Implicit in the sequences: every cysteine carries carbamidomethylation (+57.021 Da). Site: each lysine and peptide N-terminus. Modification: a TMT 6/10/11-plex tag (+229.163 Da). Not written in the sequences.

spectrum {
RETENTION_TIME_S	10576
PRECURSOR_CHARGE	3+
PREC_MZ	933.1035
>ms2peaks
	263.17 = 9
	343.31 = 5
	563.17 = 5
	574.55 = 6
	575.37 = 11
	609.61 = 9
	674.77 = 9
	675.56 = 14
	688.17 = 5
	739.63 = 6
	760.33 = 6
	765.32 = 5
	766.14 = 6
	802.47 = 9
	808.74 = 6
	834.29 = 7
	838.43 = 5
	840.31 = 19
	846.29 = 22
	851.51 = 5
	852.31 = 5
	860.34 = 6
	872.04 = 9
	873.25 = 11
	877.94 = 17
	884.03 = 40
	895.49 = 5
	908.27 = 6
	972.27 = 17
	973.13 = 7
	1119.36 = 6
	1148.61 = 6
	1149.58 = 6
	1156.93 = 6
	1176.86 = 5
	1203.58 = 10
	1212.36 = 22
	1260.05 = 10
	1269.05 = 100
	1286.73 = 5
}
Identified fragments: 263.17 = y2 | 343.31 = b1 | 765.32 = b12(2+) | 851.51 = b14(2+) | 908.27 = y8 | 972.27 = b17-18(2+) | 1148.61 = b9
Candidate: LLGTDFSNASMYDGSTACTEAILM
Est. probability: 60%
Alternative assignments: something else - 40%
Observed mass: 2796.289 Da

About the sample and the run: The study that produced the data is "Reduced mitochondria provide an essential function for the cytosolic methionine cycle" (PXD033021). Organism(s): Paratrimastix pyriformis. Sample conditions: material: cells; tmt channels: differential centrifugation subcellular fractions (LOPIT). Digestion was done with trypsin. Spectra were recorded on Orbitrap Fusion using CID fragmentation. The fragment scans are low resolution (about ±0.5 m/z).